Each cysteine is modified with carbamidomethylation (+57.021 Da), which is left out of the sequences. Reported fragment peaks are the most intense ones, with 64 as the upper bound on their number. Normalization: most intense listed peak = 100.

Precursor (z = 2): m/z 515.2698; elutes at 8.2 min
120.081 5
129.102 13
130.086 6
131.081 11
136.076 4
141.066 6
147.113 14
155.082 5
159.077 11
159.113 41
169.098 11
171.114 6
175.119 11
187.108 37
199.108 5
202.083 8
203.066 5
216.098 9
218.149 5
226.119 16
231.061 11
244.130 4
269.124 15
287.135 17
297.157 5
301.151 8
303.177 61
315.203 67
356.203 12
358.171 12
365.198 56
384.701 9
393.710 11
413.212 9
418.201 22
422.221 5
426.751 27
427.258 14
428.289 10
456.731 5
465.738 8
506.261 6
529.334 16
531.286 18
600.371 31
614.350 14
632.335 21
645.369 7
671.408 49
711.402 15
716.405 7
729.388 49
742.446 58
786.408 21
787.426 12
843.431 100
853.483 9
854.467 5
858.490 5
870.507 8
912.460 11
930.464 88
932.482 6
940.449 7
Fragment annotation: y1 at 175.119, y2 at 303.177, y3 at 418.201, y4 at 531.286, y5 at 632.335, y6 at 729.388, y6++ at 365.198, y7 at 786.408, y7++ at 393.710, y8 at 843.431, y8++ at 422.221, y9 at 930.464, y9++ at 465.738, b2 at 187.108, b3 at 244.130, b4 at 301.151, y7-H2O++ at 384.701, y8-H2O++ at 413.212, y9-H2O at 912.460, y9-H2O++ at 456.731, b2-H2O at 169.098, b3-H2O at 226.119, a2 at 159.113, parent-H2O++ at 506.261, int. GP at 155.082, int. PT-CO at 171.114, int. PT at 199.108, int. SGG at 202.083
Top hit: VSGGPTLDQR
Conf.: 0.99
Calculated mass: 1028.5251 Da | Share of listed intensity explained: 55% | Cleavages seen: 9 of 9 | Neutral mass: 1028.525 Da | Order taken from the database: none
Probable co-eluting peptide: ASQAAATLPAK, 2+, precursor 514.79. Ions: y1 at 147.113, b2 at 159.077, y2 at 218.149, b3 at 287.135, y3 at 315.203, b4 at 358.171, y4 at 428.289, y5 at 529.334, y6 at 600.371, y7 at 671.408, y8 at 742.446, y9 at 870.507

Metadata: organism=Scophthalmus maximus. Conditions of this sample: material: liver lipid droplets; time: 48 hours post-injection; treatment: PBS injection (control). The peptides come from proteins digested with trypsin. Data were collected with HCD fragmentation on Q Exactive HF.